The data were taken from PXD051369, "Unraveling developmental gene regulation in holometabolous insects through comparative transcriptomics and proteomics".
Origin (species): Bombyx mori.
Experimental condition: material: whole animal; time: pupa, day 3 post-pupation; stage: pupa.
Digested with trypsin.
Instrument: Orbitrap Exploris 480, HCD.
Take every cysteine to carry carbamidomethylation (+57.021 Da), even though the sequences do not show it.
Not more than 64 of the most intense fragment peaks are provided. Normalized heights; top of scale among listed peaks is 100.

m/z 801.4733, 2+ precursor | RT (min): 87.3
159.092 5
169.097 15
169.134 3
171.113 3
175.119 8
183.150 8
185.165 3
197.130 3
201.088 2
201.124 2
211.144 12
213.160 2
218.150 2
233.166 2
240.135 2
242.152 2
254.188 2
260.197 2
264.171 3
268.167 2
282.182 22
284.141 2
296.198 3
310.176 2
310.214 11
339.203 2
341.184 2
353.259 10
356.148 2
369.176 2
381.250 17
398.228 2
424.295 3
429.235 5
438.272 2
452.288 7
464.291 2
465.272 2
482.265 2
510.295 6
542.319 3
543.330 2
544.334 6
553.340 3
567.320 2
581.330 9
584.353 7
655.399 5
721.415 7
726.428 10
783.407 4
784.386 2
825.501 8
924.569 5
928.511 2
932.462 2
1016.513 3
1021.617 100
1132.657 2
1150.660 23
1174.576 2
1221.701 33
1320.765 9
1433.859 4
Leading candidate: APLVAEPVVAAPAVAAR (high)
Precursor mass error: +1.2 ppm; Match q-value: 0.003; Protein: Putative cuticle protein (BmorCPR70, C0H6R2); Species: Bombyx mori; Precursor neutral mass: 1600.932 Da
Peak annotations: y11 at 1021.617, y13 at 1221.701, y12 at 1150.660, b3 at 282.182, b4 at 381.250, b2 at 169.097, int. PL at 211.144, int. PLV at 310.214, y8 at 726.428, b6 at 581.330, y14 at 1320.765, int. PL-28 at 183.150, y1 at 175.119, y9 at 825.501, b5 at 452.288, y6 at 584.353, int. PLVAE at 510.295, y10 at 924.569, y15 at 1433.859, int. VA at 171.113, a5 at 424.295, b3-18 at 264.171, int. LV-28 at 185.165, int. PV-28 at 169.134, int. PV at 197.130, int. PVV at 296.198, int. PAV at 268.167, int. LV at 213.160, int. PVVAA at 438.272, int. VAAP at 339.203, int. AE at 201.088, y12-18 at 1132.657, int. AAP at 240.135, int. VAA at 242.152, a3 at 254.188